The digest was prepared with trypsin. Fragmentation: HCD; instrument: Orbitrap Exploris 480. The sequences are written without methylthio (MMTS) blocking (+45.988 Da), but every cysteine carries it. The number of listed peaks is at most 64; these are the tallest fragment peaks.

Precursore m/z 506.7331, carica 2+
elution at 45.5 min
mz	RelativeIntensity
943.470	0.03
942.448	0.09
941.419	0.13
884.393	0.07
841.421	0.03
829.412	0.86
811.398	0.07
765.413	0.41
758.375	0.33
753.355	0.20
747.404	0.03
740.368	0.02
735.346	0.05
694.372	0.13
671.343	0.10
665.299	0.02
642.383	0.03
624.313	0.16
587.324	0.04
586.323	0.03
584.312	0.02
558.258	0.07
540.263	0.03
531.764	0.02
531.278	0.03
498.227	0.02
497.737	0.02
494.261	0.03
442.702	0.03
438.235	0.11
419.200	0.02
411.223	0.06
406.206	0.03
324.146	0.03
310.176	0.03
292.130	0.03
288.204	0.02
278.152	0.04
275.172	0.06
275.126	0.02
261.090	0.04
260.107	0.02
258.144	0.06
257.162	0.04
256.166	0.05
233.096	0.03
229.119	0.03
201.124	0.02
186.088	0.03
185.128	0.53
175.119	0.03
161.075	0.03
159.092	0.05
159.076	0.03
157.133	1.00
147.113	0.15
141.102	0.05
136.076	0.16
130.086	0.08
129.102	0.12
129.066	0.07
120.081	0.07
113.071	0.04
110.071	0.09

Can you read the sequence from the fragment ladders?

The precursor, m/z 506.7331 with charge state 2+, has neutral mass 1011.452 Da.

y series read C-terminus first; origin at water plus a proton (19.018):
y1 147.113: +128.095 = K
y2 275.172: +128.059 = Q
y3 438.235: +163.063 = Y
y4 624.313: +186.078 = W
y5 753.355: +129.042 = E
y6 884.393: +131.038 = M
y7 941.419: +57.026 = G
End of the y ladder to MH+: 71.04 = A

Reading from the N-terminal end, the b series starts at a proton (1.007):
b? 129.066: +128.059 = a gap that could be Q, or A + G
b? 260.107: +131.041 = M

The matching peptide is AGMEWYQK; 1011.448 Da is its calculated mass.

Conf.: firm, 99%
Ion assignments: 129.066 is b2 | 129.102 is y1-H2O | 130.086 is y1-NH3 | 136.076 is imm. Y | 147.113 is y1 | 159.092 is imm. W | 257.162 is y2-H2O | 258.144 is y2-NH3 | 260.107 is b3 | 275.172 is y2 | 438.235 is y3 | 442.702 is y6^2+ | 624.313 is y4 | 735.346 is y5-H2O | 753.355 is y5 | 884.393 is y6 | 941.419 is y7